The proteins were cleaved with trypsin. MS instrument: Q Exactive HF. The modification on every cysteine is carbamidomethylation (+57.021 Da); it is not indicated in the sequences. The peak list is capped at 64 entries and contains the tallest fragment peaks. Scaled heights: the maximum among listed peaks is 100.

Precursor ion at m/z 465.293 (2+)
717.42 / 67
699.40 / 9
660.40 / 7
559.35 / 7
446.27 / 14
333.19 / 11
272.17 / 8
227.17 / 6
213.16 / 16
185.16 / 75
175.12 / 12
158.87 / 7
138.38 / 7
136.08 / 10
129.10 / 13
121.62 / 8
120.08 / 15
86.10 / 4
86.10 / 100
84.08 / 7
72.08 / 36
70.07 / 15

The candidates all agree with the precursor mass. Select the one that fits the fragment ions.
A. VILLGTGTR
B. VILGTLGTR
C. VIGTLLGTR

C = VIGTLLGTR. Matched b and y ions by option: 4 for A, 5 for B and 7 for C.

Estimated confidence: 99%
Ions assigned: 175.12 y1, 333.19 y3, 446.27 y4, 559.35 y5, 660.40 y6, 717.42 y7, 213.16 b2, 185.16 a2, 227.17 internal LL, 72.08 immonium V, 86.10 immonium L/I